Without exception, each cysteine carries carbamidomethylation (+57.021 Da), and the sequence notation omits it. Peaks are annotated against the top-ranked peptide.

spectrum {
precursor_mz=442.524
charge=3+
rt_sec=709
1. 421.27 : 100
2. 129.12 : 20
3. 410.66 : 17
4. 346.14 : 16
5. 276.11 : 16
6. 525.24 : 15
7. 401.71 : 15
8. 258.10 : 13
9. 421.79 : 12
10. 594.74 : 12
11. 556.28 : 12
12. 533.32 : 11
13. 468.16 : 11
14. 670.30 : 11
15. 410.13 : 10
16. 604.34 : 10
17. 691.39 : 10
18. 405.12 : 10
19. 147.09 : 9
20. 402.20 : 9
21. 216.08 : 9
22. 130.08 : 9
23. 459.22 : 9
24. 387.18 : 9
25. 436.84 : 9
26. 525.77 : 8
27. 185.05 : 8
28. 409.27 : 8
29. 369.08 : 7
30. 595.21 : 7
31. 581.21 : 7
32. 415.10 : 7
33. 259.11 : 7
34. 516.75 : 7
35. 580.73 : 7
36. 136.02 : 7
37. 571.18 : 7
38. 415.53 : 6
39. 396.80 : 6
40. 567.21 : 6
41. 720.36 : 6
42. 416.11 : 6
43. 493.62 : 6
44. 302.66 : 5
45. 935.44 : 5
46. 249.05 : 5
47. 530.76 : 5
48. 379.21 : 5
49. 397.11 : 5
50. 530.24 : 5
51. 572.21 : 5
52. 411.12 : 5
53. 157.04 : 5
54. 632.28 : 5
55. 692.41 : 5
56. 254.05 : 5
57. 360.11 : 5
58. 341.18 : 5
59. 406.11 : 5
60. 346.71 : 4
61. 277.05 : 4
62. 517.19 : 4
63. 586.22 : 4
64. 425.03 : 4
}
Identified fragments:
- 129.12: y(1)-H2O
- 410.66: y(7)++
- 346.14: y(6)++
- 276.11: y(2)
- 525.24: y(9)++
- 401.71: y(7)-H2O++
- 258.10: y(2)-H2O
- 533.32: y(4)
- 468.16: y(8)++
- 604.34: y(5)
- 691.39: y(6)
- 405.12: y(3)
- 147.09: y(1)
- 459.22: y(8)-H2O++
- 387.18: y(3)-H2O
- 436.84: p-H2O+++
- 302.66: y(5)++
- 935.44: y(8)
- 249.05: a(2)
- 397.11: b(7)++
- 692.41: y(6) iso1
Peptide call: M[Oxidation]ENDESAKEEK, probability 99%
PTMs: oxidation on M1 | Molecular formula: C51H84N14O25S | Calculated mass: 1324.5453 Da | Matched intensity: 37% | Bonds covered: 9 of 10 | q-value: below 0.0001 | Precursor neutral mass: 1324.550 Da

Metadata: Origin (species): Homo sapiens. The sample was digested using trypsin. Peptides were fragmented with HCD and the spectra were recorded on Orbitrap Fusion Lumos. Fragments were measured at unit resolution, so match them within 0.5 m/z.